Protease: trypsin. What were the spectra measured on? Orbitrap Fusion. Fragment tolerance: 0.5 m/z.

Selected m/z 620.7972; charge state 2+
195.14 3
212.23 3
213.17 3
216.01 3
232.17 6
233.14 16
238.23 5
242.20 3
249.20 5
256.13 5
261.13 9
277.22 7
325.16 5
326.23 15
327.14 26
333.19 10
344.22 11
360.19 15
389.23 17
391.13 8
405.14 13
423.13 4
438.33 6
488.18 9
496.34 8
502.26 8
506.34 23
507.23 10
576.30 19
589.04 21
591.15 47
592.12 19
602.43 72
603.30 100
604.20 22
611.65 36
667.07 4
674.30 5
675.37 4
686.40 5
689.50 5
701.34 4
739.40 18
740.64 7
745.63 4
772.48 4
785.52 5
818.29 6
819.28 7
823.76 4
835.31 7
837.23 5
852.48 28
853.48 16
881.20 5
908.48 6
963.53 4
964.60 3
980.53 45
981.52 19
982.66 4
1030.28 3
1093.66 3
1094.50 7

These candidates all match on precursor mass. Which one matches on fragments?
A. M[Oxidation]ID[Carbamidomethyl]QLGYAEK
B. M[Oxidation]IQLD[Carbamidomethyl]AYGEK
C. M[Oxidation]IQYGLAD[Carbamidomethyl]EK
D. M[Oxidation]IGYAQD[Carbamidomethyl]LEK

B; M[Oxidation]IQLD[Carbamidomethyl]AYGEK. Count of matched b and y ions: 6 for A, 13 for B, 7 for C and 7 for D.

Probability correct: 90%
Interpreted peaks: a2 at 233.14; b2 at 261.13; y3 at 333.19; b3 at 389.23; y4 at 496.34; b4 at 502.26; precursor-18(2+) at 611.65; b5 at 674.30; y6 at 739.40; y7 at 852.48; y7 M+1 at 853.48; b7 at 908.48; y8-17 at 963.53; y8-17 M+1 at 964.60; y8 at 980.53; y8 M+1 at 981.52; y9 at 1093.66; b9 at 1094.50